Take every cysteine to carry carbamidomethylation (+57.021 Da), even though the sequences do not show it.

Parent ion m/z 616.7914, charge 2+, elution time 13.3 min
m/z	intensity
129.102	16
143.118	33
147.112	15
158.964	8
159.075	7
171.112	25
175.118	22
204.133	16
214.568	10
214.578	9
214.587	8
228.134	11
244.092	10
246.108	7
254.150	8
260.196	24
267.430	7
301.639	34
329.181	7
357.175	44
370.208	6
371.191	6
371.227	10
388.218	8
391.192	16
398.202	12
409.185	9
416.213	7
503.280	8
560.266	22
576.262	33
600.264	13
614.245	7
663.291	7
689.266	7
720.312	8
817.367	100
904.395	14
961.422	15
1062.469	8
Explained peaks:
y1 +K: 147.112
y2 +G: 204.133
y6: 576.262
y7 +S: 663.291
y8 +G: 720.312
y9 +P: 817.367
y9++: 409.185
y10 +S: 904.395
y11 +G: 961.422
y12 +T: 1062.469
b2 +GL: 171.112
b4 +TG: 329.181
b5 +S: 416.213
y1-H2O: 129.102
b3-H2O: 254.150
b5-H2O: 398.202
a2: 143.118
a5: 388.218
internal TG: 159.075
internal TGS: 246.108
Likeliest peptide: GLTGSPGSP[+15.9949]GSDGK (prob. 0.70)

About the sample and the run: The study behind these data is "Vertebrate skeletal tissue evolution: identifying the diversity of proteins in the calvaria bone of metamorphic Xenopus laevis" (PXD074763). The biological source of the sample is Xenopus laevis. Recorded for this sample: material: calvaria bone (frontoparietal); time: stage NF60 (metamorphic tadpole). The protease used was trypsin. Spectra from Q Exactive HF-X, fragmentation method HCD.